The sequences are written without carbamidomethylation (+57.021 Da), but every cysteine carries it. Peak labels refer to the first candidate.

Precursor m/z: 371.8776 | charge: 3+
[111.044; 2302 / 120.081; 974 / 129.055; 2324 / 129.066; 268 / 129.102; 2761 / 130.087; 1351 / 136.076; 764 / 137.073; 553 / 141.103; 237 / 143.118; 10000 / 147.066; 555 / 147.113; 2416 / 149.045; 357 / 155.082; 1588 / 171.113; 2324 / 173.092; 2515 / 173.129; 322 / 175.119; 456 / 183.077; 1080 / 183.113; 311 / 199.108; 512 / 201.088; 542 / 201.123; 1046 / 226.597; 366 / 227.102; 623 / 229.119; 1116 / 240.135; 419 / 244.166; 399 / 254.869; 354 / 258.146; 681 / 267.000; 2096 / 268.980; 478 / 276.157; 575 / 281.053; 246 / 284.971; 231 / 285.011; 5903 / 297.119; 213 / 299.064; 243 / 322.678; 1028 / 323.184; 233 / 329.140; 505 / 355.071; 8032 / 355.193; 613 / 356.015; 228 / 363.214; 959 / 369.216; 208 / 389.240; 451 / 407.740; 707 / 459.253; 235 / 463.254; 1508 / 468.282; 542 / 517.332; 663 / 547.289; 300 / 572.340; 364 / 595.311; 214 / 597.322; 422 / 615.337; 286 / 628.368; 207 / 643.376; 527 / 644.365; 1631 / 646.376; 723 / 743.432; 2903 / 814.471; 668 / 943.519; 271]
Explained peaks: 147.11 (y1 +K), 389.24 (y3 +EL), 814.47 (y7), 407.74 (y7++), 943.52 (y8 +E), 171.11 (b2 +AV), 129.10 (y1-H2O), 130.09 (y1-NH3), 463.25 (y8-H2O++), 143.12 (a2)
Proposed sequence: AVENPTLELK, 80%; alternatively AVENPTLLEK, 10%
The peaks leave doubt about the order of one residue pair.
Precursor neutral mass: 1112.611 Da

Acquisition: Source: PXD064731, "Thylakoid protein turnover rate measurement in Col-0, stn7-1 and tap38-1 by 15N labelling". The sample originates from Arabidopsis thaliana. Sample details: strain: Col-0; genotype: wild type; treatment: 15N metabolic labelling. Digestion: trypsin. Spectra from Orbitrap Exploris 240, fragmentation method HCD.